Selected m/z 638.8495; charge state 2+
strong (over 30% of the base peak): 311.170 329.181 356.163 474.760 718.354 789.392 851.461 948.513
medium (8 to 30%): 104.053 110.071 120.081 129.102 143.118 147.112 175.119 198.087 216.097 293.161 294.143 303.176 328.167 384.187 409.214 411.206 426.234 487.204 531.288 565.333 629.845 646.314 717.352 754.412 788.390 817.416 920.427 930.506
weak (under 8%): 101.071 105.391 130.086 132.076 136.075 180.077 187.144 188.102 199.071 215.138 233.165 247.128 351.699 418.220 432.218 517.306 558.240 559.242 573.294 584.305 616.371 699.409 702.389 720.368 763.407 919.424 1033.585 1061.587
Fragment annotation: 247.13 = y2 +DL; 384.19 = y3 +H; 584.31 = y5 +TV; 754.41 = y7 +GL; 851.46 = y8 +P; 948.51 = y9 +P; 474.76 = y9++; 1061.59 = y10 +L; 216.10 = b2 +QS; 329.18 = b3 +L; 426.23 = b4 +P; 573.29 = b11++; 930.51 = y9-H2O; 198.09 = b2-H2O; 199.07 = b2-NH3; 311.17 = b3-H2O; 101.07 = a1; 188.10 = a2; 629.85 = p-H2O++; 187.14 = internal LT-CO; 215.14 = internal LT; 565.33 = internal PPGLTV; 110.07 = imm H
Assignment: QSLPPGLTVHDL (confidence 0.99)
Modified residues: none; Chemical formula: C57H93N15O18; Cleavages seen: 8 of 11; Source protein: 60S ribosomal protein L38 (Mp_7g14520, A0AAF6BZK6); Taxon: Marchantia polymorpha; Neutral mass: 1275.684 Da; Stretches of unproven order: Q1-S2, G6-L7, T8-V9

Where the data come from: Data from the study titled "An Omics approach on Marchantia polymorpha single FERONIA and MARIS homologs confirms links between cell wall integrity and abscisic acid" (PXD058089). The sample material stems from Marchantia polymorpha. Experimental condition: run type: fraction series; material: thallus with rhizoids; pooled conditions: Tak-1, Tak-2, Mpfer-1, Mpmri-1; extract: strong cation exchange fractionation; fraction: SCX fraction 5. enzyme=trypsin. Precursors were fragmented using HCD; instrument: Q Exactive Plus.